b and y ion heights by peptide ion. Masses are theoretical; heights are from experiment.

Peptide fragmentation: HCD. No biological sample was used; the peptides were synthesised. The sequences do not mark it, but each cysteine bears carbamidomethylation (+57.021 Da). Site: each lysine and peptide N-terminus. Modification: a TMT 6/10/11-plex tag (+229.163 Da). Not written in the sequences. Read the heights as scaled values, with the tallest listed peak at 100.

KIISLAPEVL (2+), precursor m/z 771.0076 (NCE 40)
132.102	6	y(1)
231.170	13	y(2)
457.266	10	y(4)
507.360	99	b(5)++
542.878	100	b(6)++
587.428	37	b(1)
591.405	4	b(7)++
655.926	20	b(8)++
700.512	23	b(2)
813.596	21	b(3)
900.628	37	b(4)
1013.712	23	b(5)
1084.749	20	b(6)
1310.845	1	b(8)

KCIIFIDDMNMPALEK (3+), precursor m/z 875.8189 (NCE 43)
294.218	7	b(1)++
374.233	43	b(2)++
376.276	64	y(1)
393.750	3	y(5)++
430.775	89	b(3)++
487.317	100	b(4)++
505.318	43	y(2)
560.851	71	b(5)++
587.428	16	b(1)
617.393	18	b(6)++
618.402	38	y(3)
674.907	32	b(7)++
689.440	29	y(4)
732.420	80	b(8)++
747.459	17	b(2)
786.492	59	y(5)
797.940	4	b(9)++
854.962	3	b(10)++
860.543	15	b(3)
917.533	4	y(6)
973.627	14	b(4)
1031.576	2	y(7)
1120.695	8	b(5)
1233.779	2	b(6)
1348.806	2	b(7)
1463.833	3	b(8)

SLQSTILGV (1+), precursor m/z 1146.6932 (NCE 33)
288.192	1	y(3)
317.202	21	b(1)
430.286	29	b(2)
558.345	52	b(3)
645.377	37	b(4)
746.425	100	b(5)
859.509	81	b(6)
972.593	52	b(7)
1029.614	15	b(8)

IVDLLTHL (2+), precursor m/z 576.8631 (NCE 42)
269.161	53	y(2)
343.254	27	b(1)
370.208	8	y(3)
442.323	13	b(2)
483.293	1	y(4)
557.350	100	b(3)
670.434	60	b(4)
783.518	27	b(5)
884.565	8	b(6)

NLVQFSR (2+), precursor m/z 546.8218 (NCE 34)
175.119	88	y(1)
262.151	10	y(2)
344.213	48	b(1)
409.219	10	y(3)
457.297	66	b(2)
537.278	20	y(4)
556.366	100	b(3)
636.346	25	y(5)
684.424	79	b(4)
749.430	22	y(6)
831.493	27	b(5)
918.525	22	b(6)

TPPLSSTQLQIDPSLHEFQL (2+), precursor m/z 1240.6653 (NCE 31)
331.218	67	b(1)
536.271	4	y(4)
638.407	11	b(4)
673.330	39	y(5)
725.440	7	b(5)
786.414	7	y(6)
812.472	5	b(6)
873.446	5	y(7)
913.519	9	b(7)
970.499	100	y(8)
973.033	31	b(16)++
1037.555	56	b(17)++
1041.578	15	b(8)
1075.560	36	y(19)++
1085.526	15	y(9)
1111.089	23	b(18)++
1154.662	18	b(9)
1175.118	21	b(19)++
1198.610	6	y(10)
1282.720	21	b(10)
1395.804	22	b(11)
1439.753	5	y(12)
1510.831	69	b(12)
1694.916	7	b(14)

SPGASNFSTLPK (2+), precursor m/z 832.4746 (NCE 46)
317.202	71	b(1)
376.276	35	y(1)
471.276	23	b(3)
473.328	100	y(2)
542.314	22	b(4)
586.413	6	y(3)
629.346	15	b(5)
687.460	2	y(4)
743.389	27	b(6)
774.492	3	y(5)
890.457	8	b(7)
977.489	6	b(8)
1078.537	2	b(9)

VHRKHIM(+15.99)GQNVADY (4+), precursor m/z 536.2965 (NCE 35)
182.081	32	y(1)
297.108	19	y(2)
410.605	1	b(6)+++
459.616	2	b(7)+++
478.624	2	b(8)+++
521.310	13	b(9)+++
559.324	100	b(10)+++
592.347	28	b(11)+++
616.026	11	b(12)+++
654.368	22	b(13)+++
781.461	1	b(9)++
838.483	9	b(10)++

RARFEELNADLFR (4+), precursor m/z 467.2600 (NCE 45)
175.119	100	y(1)
193.639	3	b(1)++
205.141	4	b(3)+++
254.164	2	b(4)+++
297.178	36	b(5)+++
307.208	8	b(3)++
322.187	48	y(2)
340.193	32	b(6)+++
377.887	4	b(7)+++
380.743	4	b(4)++
415.902	5	b(8)+++
435.271	59	y(3)
445.264	35	b(5)++
457.308	2	b(2)
509.785	49	b(6)++
550.298	26	y(4)
566.327	8	b(7)++
621.336	11	y(5)
623.349	15	b(8)++
716.381	4	b(10)++
735.378	5	y(6)

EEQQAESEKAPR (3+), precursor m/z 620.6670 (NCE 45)
175.119	45	y(1)
272.172	54	y(2)
343.209	32	y(3)
350.737	38	y(4)++
359.213	74	b(1)
415.258	4	y(5)++
458.774	32	y(6)++
488.255	100	b(2)
523.296	7	y(7)++
558.814	4	y(8)++
616.314	92	b(3)
622.843	8	y(9)++
686.873	11	y(10)++
700.467	11	y(4)
744.373	57	b(4)
751.394	16	y(11)++
759.396	23	b(9)++
794.915	6	b(10)++
815.410	35	b(5)
829.509	5	y(5)
916.541	24	y(6)
944.452	22	b(6)
1031.484	12	b(7)
1045.584	12	y(7)
1116.621	22	y(8)
1160.527	12	b(8)
1244.680	9	y(9)

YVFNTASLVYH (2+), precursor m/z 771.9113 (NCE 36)
156.077	100	y(1)
319.140	41	y(2)
393.234	15	b(1)
418.208	5	y(3)
492.302	20	b(2)
531.293	1	y(4)
639.370	14	b(3)
753.413	21	b(4)
854.461	12	b(5)
925.498	15	b(6)
1012.530	34	b(7)
1125.614	12	b(8)
1224.683	9	b(9)
1387.746	1	b(10)